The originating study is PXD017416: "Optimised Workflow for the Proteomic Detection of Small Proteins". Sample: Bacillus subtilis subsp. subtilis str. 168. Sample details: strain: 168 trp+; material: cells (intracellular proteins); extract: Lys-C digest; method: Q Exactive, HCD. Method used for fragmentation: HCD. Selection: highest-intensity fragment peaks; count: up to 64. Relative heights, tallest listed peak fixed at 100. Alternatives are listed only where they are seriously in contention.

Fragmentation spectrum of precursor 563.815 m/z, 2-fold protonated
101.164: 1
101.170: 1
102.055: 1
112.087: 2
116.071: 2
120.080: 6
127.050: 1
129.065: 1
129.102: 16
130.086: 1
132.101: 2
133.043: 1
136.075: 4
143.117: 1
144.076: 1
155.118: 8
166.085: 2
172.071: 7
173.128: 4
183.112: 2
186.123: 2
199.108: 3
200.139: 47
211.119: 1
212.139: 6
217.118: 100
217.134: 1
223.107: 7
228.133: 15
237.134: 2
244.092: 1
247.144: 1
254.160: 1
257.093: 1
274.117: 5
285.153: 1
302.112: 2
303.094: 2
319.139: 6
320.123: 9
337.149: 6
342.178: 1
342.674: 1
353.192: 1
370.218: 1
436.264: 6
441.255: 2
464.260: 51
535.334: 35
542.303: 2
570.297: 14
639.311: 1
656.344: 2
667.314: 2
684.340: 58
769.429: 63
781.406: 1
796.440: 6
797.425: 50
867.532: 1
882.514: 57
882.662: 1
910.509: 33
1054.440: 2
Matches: {"ARAAAENIIPT": "very high, 99%"}
Mods: none | Share of listed intensity explained: 58% | Bonds covered: 6 of 10 | From protein: Glyceraldehyde-3-phosphate dehydrogenase 1 (gapA, P09124) | Organism: Bacillus subtilis | Precursor neutral mass: 1125.615 Da | Termini: one end was not made by the enzyme
Peak identities:
ion	m/z
y1-H2O	102.06
R-NH3 immonium	112.09
y2-H2O	199.11
b2-NH3	211.12
y2	217.12
b7 2+	342.67
b4-NH3	353.19
b4	370.22
b5	441.26
a6	542.30
b6	570.30
a7	656.34
b7-NH3	667.31
b7	684.34
a8	769.43
b8	797.43
a9	882.51
b9	910.51